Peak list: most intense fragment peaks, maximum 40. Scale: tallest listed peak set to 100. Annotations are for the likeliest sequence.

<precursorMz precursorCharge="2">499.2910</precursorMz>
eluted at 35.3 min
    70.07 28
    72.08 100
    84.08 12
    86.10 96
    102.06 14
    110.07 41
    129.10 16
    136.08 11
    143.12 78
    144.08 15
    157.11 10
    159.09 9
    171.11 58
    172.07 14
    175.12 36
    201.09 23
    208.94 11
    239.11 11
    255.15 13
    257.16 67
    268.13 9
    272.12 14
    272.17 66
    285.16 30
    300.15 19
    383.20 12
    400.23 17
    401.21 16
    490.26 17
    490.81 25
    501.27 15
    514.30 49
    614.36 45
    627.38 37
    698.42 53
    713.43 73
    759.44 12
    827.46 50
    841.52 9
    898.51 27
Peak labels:
  175.12 y(1) +R
  272.17 y(2) +P
  401.21 y(3) +E
  514.30 y(4) +L
  627.38 y(5) +L
  698.42 y(6) +A
  827.46 y(7) +E
  898.51 y(8) +A
  171.11 b(2) +VA
  300.15 b(3) +E
  157.11 y(1)-H2O
  255.15 y(2)-NH3
  383.20 y(3)-H2O
  143.12 a(2)
  201.09 AE internal
  272.12 AEA internal
  70.07 imm. P
  72.08 imm. V
  86.10 imm. L/I
  102.06 imm. E
Peptide matches: {"VAEALLEPR": "fairly high, 90%"}
Precursor mass error: +7.1 ppm | Matched intensity: 63% | Cleavages seen: 8 of 8 | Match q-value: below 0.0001 | Organism: Amycolatopsis mediterranei | Stretches of unproven order: none

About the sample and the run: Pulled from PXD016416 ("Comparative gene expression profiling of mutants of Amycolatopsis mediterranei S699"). Source species: Amycolatopsis mediterranei S699. Recorded for this sample: material: cells. Digest: trypsin. Data acquired on Q Exactive.